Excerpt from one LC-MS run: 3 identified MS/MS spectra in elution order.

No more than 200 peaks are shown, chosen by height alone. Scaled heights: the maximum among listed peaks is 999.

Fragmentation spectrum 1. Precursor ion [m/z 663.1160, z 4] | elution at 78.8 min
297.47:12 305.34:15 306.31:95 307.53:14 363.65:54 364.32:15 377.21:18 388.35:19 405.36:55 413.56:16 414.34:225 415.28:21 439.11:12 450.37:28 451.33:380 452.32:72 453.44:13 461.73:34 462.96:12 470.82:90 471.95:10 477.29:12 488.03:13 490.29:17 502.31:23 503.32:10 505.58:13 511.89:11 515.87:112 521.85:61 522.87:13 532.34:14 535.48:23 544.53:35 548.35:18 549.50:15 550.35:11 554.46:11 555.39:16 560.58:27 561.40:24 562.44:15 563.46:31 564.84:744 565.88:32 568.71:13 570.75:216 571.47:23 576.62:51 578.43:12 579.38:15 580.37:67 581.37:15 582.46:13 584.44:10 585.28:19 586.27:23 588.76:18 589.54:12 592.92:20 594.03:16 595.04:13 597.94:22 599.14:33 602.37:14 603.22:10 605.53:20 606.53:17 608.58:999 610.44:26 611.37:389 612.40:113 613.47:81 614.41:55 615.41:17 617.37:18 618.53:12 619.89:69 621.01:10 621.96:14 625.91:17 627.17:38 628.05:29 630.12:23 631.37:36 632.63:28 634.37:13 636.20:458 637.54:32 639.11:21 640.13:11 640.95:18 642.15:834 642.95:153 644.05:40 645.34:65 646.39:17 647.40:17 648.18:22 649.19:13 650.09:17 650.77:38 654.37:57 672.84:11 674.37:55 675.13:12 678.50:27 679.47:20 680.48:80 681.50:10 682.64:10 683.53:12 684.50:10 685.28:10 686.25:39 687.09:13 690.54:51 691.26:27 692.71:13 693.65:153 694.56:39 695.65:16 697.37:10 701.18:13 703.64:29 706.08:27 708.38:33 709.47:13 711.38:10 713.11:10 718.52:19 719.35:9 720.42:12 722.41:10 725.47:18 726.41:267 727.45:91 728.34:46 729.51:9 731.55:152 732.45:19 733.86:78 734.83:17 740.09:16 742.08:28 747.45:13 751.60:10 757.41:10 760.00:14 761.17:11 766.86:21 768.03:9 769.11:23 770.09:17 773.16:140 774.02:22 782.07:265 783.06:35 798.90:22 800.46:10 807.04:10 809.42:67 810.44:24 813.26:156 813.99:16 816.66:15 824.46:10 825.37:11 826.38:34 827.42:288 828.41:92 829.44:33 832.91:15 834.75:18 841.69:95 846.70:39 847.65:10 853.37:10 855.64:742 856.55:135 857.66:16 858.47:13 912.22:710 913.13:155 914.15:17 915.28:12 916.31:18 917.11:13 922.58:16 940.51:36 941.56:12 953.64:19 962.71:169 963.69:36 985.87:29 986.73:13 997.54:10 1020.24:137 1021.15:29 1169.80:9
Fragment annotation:
- 451.33: y1
- 611.37: y2
- 306.31: y2(2+)
- 726.41: y3
- 827.42: y4
- 414.34: y4(2+)
- 940.51: y5
- 470.82: y5(2+)
- 731.55: b7(2+)
- 782.07: b8(2+)
- 855.64: b9(2+)
- 912.22: b10(2+)
- 962.71: b11(2+)
- 1020.24: b12(2+)
- 773.16: b8-H2O(2+)
- 452.32: y1 13C
- 612.40: y2 13C
- 727.45: y3 13C
- 828.41: y4 13C
- 941.56: y5 13C
Peptide call: [TMTpro]-K[TMTpro]IGDEYFTFITDC[Carbamidomethyl]K[TMTpro]
P(correct): 99%

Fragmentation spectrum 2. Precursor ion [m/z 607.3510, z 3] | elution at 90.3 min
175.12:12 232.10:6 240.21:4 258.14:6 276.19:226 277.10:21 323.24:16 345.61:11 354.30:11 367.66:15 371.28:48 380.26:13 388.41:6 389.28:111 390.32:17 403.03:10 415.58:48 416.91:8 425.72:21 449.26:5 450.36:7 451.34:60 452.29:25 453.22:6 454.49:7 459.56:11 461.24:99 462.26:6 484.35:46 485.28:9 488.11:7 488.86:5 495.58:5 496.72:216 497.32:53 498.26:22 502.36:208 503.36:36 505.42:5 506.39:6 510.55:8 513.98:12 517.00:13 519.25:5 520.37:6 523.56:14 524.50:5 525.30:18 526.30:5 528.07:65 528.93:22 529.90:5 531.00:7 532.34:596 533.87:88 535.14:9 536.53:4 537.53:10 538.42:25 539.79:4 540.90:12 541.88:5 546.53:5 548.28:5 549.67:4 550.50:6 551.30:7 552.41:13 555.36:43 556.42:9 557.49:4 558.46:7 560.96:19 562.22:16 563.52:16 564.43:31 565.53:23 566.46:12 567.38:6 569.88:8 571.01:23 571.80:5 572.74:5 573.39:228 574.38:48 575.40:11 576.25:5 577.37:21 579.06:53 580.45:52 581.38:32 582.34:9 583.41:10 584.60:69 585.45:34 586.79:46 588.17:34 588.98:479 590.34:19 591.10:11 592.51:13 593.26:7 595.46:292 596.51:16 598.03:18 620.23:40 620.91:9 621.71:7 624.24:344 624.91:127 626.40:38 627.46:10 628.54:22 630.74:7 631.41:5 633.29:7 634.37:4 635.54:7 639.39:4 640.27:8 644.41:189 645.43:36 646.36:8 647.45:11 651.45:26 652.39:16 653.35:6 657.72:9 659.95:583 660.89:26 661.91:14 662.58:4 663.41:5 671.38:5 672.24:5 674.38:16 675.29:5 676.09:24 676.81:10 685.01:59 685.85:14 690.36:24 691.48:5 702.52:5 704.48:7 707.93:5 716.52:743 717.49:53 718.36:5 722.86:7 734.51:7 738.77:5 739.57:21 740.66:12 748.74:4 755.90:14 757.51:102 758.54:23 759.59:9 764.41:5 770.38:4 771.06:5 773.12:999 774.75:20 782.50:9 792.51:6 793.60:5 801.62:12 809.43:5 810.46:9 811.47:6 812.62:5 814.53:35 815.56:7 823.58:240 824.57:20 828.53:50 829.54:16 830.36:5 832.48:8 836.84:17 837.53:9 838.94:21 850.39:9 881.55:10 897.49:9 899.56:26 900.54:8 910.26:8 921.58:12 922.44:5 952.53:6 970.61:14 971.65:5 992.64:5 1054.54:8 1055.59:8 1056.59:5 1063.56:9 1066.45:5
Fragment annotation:
- 276.19: y2
- 389.28: y3
- 502.36: y4
- 573.39: y5
- 644.41: y6
- 757.51: y7
- 828.53: y8
- 899.56: y9
- 577.37: b3
- 690.36: b4
- 461.24: b6(2+)
- 496.72: b7(2+)
- 532.34: b8(2+)
- 588.98: b9(2+)
- 624.24: b10(2+)
- 659.95: b11(2+)
- 716.52: b12(2+)
- 773.12: b13(2+)
- 823.58: b14(2+)
- 371.28: y3-H2O
- 484.35: y4-H2O
- 555.36: y5-H2O
- 626.40: y6-H2O
- 390.32: y3 13C
- 485.28: y4-H2O 13C
- 503.36: y4 13C
- 556.42: y5-H2O 13C
- 574.38: y5 13C
- 627.46: y6-H2O 13C
- 645.43: y6 13C
- 691.48: b4 13C
- 758.54: y7 13C
- 829.54: y8 13C
- 900.54: y9 13C
Peptide call: [TMTpro]-SANLC[Carbamidomethyl]AAALAAILTR
P(correct): 90%

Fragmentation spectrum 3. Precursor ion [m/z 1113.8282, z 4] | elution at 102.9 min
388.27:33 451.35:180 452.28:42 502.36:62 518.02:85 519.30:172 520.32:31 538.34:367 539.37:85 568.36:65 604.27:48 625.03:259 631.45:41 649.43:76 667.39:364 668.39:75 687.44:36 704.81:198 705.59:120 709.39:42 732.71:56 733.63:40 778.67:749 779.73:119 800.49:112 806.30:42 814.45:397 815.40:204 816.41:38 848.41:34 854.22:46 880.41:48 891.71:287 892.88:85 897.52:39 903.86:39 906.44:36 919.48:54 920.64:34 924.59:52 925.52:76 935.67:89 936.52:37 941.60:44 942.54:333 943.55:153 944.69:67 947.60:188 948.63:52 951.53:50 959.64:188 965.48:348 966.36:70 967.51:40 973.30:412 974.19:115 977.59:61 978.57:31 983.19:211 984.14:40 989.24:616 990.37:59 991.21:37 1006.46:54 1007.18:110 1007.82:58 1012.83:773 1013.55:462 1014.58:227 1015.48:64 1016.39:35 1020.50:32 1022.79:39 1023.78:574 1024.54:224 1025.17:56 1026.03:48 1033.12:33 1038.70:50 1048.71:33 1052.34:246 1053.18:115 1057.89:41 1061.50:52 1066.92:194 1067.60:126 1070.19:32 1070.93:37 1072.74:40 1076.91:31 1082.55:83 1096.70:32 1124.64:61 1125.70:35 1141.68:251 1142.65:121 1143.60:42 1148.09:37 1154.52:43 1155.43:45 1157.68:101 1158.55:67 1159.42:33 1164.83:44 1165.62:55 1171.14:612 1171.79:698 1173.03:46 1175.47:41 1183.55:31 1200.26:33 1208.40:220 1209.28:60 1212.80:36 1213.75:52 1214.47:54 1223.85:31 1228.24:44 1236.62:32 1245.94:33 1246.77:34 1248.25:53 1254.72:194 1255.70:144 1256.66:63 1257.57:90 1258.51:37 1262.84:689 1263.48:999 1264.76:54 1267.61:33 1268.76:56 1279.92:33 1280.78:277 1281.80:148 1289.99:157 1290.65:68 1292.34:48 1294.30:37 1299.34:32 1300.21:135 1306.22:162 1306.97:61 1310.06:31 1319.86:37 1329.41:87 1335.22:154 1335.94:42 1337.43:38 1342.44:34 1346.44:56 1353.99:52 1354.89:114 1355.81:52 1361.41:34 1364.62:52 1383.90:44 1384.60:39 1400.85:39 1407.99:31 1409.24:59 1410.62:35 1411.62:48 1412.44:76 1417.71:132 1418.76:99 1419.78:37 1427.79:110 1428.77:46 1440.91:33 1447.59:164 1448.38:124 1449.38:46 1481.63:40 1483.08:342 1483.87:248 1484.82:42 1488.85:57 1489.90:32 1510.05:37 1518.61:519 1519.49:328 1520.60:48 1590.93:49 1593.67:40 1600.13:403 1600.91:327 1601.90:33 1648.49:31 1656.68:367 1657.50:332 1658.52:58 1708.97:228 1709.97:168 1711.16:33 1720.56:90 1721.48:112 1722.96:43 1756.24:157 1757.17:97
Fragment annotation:
- 451.35: y1
- 538.34: y2
- 667.39: y3
- 814.45: y4
- 942.54: y5
- 1013.55: y6
- 1141.68: y7
- 1254.72: y8
- 1417.71: y9
- 1488.85: y10
- 518.02: b4(2+)
- 625.03: b6(2+)
- 778.67: b8(2+)
- 891.71: b10(2+)
- 973.30: b11(2+)
- 1023.78: b12(2+)
- 1052.34: b13(2+)
- 1157.68: b15(2+)
- 1208.40: b16(2+)
- 1289.99: b17(2+)
- 1447.59: b20(2+)
- 1483.08: b21(2+)
- 1518.61: b22(2+)
- 1600.13: b23(2+)
- 1656.68: b24(2+)
- 1720.56: b25(2+)
- 1756.24: b26(2+)
- 1280.78: b17-H2O(2+)
- 452.28: y1 13C
- 539.37: y2 13C
- 668.39: y3 13C
- 815.40: y4 13C
- 943.55: y5 13C
- 1014.58: y6 13C
- 1142.65: y7 13C
- 1255.70: y8 13C
- 1418.76: y9 13C
- 1489.90: y10 13C
Peptide call: [TMTpro]-K[TMTpro]SPLTIC[Carbamidomethyl]FPEYTGPNTYEDAAAYIQAQFESK[TMTpro]
P(correct): 99%

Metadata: This sample is of Homo sapiens origin. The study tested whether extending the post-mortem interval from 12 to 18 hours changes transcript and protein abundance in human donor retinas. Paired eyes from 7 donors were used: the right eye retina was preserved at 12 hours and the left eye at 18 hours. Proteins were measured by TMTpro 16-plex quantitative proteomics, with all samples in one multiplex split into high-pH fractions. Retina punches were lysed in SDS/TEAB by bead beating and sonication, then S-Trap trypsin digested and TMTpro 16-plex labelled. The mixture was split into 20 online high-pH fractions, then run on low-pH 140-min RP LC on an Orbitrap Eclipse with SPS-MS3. enzyme=trypsin. The spectra come from Orbitrap Eclipse, and fragmentation was by CID. MS2 resolution: low (0.5 m/z tolerance).